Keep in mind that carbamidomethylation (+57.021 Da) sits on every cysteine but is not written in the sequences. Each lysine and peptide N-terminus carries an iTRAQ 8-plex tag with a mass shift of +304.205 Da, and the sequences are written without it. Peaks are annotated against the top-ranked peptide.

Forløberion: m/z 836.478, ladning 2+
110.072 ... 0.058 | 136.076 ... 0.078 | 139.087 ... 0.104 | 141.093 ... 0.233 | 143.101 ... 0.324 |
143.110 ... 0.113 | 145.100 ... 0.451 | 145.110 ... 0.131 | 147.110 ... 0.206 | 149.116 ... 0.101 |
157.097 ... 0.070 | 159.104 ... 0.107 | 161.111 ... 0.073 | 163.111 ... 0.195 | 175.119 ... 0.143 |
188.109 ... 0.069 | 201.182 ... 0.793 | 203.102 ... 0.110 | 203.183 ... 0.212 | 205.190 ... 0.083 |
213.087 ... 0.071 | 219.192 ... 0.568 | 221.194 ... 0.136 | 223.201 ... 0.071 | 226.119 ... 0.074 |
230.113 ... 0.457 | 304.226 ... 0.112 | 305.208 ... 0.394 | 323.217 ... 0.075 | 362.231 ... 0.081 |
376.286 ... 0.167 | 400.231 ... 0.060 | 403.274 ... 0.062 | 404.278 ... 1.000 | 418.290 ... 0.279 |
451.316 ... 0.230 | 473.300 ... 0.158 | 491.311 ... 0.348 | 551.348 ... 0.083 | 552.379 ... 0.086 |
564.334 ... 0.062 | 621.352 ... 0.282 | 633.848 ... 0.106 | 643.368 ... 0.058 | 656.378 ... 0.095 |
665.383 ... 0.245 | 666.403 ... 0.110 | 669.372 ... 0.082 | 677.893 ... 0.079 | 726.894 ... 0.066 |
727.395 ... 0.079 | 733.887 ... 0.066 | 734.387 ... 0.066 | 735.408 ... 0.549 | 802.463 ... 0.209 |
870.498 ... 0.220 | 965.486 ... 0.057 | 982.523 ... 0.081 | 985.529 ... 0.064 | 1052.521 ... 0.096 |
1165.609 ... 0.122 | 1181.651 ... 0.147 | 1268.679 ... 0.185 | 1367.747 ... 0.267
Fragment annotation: a1 376.286 | b1 404.278 | y1 451.316 | b2-H2O 473.300 | b2 491.311 | y3 666.403 | b5 802.463 | y5 870.498 | y6 985.529 | y8 1181.651 | y9 1268.679
Call: VSPVDGFNTK
P(correct): 0.99
Modifications: only the fixed ones; Molecular formula: C61[13C]14H122N18[15N]2O22; Backbone bonds with an ion: 6 of 9; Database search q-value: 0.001; Protein: Putative plexin domain-containing protein 2 (C7M84_012309, A0A423SZ22); Precursor neutral mass: 1670.941 Da; Order taken from the database: P3-V4, G6-F7, N8-T9

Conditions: Sample organism: Penaeus vannamei. Conditions of this sample: material: hepatopancreas; treatment: white spot syndrome virus infection; time: 12 h post infection. Proteolysis was carried out with trypsin. What were the spectra measured on? Q Exactive HF.